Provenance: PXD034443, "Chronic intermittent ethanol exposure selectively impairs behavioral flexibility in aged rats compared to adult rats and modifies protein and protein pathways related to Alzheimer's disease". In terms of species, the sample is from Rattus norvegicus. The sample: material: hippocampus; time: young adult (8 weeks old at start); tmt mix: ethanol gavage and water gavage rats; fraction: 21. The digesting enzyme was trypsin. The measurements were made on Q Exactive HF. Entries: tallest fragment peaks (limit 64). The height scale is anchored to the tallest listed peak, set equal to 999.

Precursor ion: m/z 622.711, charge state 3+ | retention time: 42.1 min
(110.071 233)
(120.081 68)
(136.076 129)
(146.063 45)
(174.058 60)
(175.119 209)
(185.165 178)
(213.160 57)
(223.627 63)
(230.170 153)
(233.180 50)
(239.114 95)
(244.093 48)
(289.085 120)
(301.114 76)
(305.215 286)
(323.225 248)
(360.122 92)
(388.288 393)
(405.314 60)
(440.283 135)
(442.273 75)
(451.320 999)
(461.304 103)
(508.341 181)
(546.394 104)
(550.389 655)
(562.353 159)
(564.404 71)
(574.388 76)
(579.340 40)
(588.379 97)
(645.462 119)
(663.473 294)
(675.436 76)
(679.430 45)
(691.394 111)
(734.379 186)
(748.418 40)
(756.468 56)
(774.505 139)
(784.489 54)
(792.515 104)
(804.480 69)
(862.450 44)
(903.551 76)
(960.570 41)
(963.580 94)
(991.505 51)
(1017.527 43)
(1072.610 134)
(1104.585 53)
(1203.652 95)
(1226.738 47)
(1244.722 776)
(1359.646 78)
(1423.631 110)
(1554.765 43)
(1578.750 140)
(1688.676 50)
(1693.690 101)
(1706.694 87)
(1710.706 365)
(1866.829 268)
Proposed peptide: VLK(tmtpro)EEGNELVK(tmtpro) [99%]
Modifications: a TMTpro tag on K3 and a TMTpro tag on K11
Calculated monoisotopic mass: 1865.1119 Da
Explained intensity: 38%
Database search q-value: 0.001
Neutral mass: 1865.111 Da
Peaks accounted for:
(110.071 233) (unknown)
(120.081 68) (unknown)
(136.076 129) (unknown)
(146.063 45) (unknown)
(174.058 60) (unknown)
(175.119 209) (unknown)
(185.165 178) (a2)
(213.160 57) (b2)
(223.627 63) (unknown)
(230.170 153) (unknown)
(233.180 50) (unknown)
(239.114 95) (unknown)
(244.093 48) (unknown)
(289.085 120) (unknown)
(301.114 76) (int EGN)
(305.215 286) (tag ion)
(323.225 248) (unknown)
(360.122 92) (unknown)
(388.288 393) (unknown)
(405.314 60) (unknown)
(440.283 135) (unknown)
(442.273 75) (unknown)
(451.320 999) (y1)
(461.304 103) (unknown)
(508.341 181) (unknown)
(546.394 104) (unknown)
(550.389 655) (y2)
(562.353 159) (unknown)
(564.404 71) (unknown)
(574.388 76) (unknown)
(579.340 40) (unknown)
(588.379 97) (unknown)
(645.462 119) (b3)
(663.473 294) (y3)
(675.436 76) (int LK(tmtpro)E)
(679.430 45) (unknown)
(691.394 111) (int K(tmtpro)EE)
(734.379 186) (unknown)
(748.418 40) (int K(tmtpro)EEG)
(756.468 56) (unknown)
(774.505 139) (b4)
(784.489 54) (unknown)
(792.515 104) (y4)
(804.480 69) (int LK(tmtpro)EE)
(862.450 44) (unknown)
(903.551 76) (b5)
(960.570 41) (b6)
(963.580 94) (y6)
(991.505 51) (unknown)
(1017.527 43) (unknown)
(1072.610 134) (unknown)
(1104.585 53) (unknown)
(1203.652 95) (b8)
(1226.738 47) (unknown)
(1244.722 776) (unknown)
(1359.646 78) (unknown)
(1423.631 110) (unknown)
(1554.765 43) (unknown)
(1578.750 140) (unknown)
(1688.676 50) (unknown)
(1693.690 101) (unknown)
(1706.694 87) (unknown)
(1710.706 365) (unknown)
(1866.829 268) (unknown)